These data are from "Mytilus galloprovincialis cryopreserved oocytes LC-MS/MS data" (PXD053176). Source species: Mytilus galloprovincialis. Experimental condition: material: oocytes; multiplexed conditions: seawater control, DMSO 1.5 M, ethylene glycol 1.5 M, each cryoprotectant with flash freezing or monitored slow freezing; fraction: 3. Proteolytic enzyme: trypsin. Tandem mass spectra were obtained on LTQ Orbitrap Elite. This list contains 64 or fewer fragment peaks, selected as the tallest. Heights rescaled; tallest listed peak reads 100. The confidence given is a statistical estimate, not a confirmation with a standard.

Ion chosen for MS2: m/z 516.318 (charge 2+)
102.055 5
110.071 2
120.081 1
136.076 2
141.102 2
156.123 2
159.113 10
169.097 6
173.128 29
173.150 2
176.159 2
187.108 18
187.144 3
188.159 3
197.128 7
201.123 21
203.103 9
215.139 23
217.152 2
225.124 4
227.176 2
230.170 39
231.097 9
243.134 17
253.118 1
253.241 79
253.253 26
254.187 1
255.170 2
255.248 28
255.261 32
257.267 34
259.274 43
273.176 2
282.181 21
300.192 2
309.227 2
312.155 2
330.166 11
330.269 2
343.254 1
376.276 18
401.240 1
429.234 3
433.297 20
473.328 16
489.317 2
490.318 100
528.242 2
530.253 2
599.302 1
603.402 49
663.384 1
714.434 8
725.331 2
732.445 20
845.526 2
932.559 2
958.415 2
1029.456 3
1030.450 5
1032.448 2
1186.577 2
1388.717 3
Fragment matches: 376.28 [y1]; 433.30 [y2]; 490.32 [y3]; 603.40 [y4]; 732.45 [y5]; 845.53 [y6]; 932.56 [y7]; 187.11 [b2]; 300.19 [b3]; 429.23 [b4]; 714.43 [y5-H2O]; 169.10 [b2-H2O]; 282.18 [b3-H2O]; 159.11 [a2]; 401.24 [a4]; 312.16 [SLE-H2O internal]; 330.17 [SLE internal]; 102.06 [immonium E]; 230.17 [tag ion]
Sequence: VSLELGGK[TMT6plex] (99%)
Backbone bonds with an ion: 7 of 7
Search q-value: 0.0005
Measured neutral mass: 1030.621 Da